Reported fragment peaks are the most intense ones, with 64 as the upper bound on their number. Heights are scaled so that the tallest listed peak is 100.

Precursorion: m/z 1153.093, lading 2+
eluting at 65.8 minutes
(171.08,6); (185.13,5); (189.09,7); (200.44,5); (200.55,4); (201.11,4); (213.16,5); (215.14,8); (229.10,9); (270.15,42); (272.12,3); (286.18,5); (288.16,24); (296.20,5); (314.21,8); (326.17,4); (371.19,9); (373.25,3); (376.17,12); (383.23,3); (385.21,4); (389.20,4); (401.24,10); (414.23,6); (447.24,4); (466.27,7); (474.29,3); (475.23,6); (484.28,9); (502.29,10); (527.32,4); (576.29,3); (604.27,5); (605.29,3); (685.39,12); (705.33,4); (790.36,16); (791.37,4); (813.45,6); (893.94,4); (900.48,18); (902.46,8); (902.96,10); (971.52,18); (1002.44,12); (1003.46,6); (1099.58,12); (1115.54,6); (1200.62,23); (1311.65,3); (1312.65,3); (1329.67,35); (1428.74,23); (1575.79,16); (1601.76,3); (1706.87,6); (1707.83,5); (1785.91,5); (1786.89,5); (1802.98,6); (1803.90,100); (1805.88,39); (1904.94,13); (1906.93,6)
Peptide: STVLTPMFVETQASQGTLQTR(+10.01)
P(correct): 0.99
Modified residues: a heavy SILAC label on R21
Elemental formula: C92[13C]6H163N23[15N]4O34S
Theoretical neutral mass: 2304.1659 Da
Share of listed intensity explained: 76%
Bonds covered: 18 of 20
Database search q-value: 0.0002
Source protein: DNA-dependent protein kinase catalytic subunit (PRKDC, P78527)
Taxon: Homo sapiens
Order taken from the database: S1-T2, G16-T17
Annotated peaks:
(171.08,6) (b2-18); (185.13,5) (y1); (189.09,7) (b2); (200.44,5) (none); (200.55,4) (none); (201.11,4) (internal-PM-28); (213.16,5) (internal-VL); (215.14,8) (internal-LT); (229.10,9) (internal-PM); (270.15,42) (b3-18); (272.12,3) (none); (286.18,5) (y2); (288.16,24) (b3); (296.20,5) (internal-TVL-18); (314.21,8) (internal-TVL); (326.17,4) (none); (371.19,9) (none); (373.25,3) (a4); (376.17,12) (internal-PMF); (383.23,3) (b4-18); (385.21,4) (none); (389.20,4) (none); (401.24,10) (b4); (414.23,6) (y3); (447.24,4) (none); (466.27,7) (none); (474.29,3) (a5); (475.23,6) (none); (484.28,9) (b5-18); (502.29,10) (b5); (527.32,4) (y4); (576.29,3) (none); (604.27,5) (none); (605.29,3) (none); (685.39,12) (y6); (705.33,4) (internal-PMFVET); (790.36,16) (none); (791.37,4) (none); (813.45,6) (y7); (893.94,4) (y16-17^2+); (900.48,18) (y8); (902.46,8) (y16^2+); (902.96,10) (y16^2+ isotope); (971.52,18) (y9); (1002.44,12) (none); (1003.46,6) (none); (1099.58,12) (y10); (1115.54,6) (none); (1200.62,23) (y11); (1311.65,3) (y12-18); (1312.65,3) (y12-17); (1329.67,35) (y12); (1428.74,23) (y13); (1575.79,16) (y14); (1601.76,3) (none); (1706.87,6) (y15); (1707.83,5) (none); (1785.91,5) (y16-18); (1786.89,5) (y16-17); (1802.98,6) (none); (1803.90,100) (y16); (1805.88,39) (none); (1904.94,13) (y17); (1906.93,6) (none)

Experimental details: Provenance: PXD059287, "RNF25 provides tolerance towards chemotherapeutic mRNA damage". Origin (species): Homo sapiens. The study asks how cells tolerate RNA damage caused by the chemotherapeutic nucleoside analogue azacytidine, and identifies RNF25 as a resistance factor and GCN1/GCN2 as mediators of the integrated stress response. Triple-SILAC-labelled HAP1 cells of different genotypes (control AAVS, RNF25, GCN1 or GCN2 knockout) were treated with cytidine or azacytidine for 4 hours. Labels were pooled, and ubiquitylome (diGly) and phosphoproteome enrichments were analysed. Experimental condition: strain: HAP1; material: cells; dose: 5 µM; time: 4 hours; extract: diGly (ubiquitin remnant) peptide enrichment. Proteolysis was carried out with trypsin. Acquired on Q Exactive Plus with HCD.